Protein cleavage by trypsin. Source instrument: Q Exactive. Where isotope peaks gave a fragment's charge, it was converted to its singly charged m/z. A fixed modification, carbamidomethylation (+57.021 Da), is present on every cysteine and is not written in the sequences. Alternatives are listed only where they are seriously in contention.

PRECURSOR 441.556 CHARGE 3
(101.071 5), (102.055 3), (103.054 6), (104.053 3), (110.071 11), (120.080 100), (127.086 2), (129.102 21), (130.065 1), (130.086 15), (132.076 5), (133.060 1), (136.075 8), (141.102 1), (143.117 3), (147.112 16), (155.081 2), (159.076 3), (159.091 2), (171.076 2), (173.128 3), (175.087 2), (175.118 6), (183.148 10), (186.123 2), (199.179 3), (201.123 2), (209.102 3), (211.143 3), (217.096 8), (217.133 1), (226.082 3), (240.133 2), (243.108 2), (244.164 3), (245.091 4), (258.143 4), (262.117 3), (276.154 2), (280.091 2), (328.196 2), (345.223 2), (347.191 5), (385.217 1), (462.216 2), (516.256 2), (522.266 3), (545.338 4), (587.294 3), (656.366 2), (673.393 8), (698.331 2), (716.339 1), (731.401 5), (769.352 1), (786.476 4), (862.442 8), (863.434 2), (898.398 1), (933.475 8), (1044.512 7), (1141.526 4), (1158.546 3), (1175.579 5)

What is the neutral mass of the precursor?
1321.646 Da, found by subtracting 1.00728 from the m/z and multiplying the difference by 3.

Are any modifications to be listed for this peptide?
Yes, it bears deamidation on N8.

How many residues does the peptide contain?
Residue count: 11.

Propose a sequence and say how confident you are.
FNQAMLRN(deam)AEK [confident]

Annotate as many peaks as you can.
120.08: Imm-F, 129.10: y1-H2O, 147.11: y1, 130.09: y1-NH3, 933.48: y8, 862.44: y7, 1044.51: y9-NH3, 347.19: y3, 1175.58: y10, 101.07: Imm-Q, 731.40: y6, 258.14: y2-H2O, 245.09: b2-NH3, 522.27: y9-H2O++, 262.12: b2, 102.06: Imm-E, 104.05: Imm-M, 243.11: int. NQ, 276.15: y2, 516.26: int. MLRN(deam), 462.22: y4, 385.22: int. LRN(deam)

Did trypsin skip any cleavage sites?
1 missed: after R7.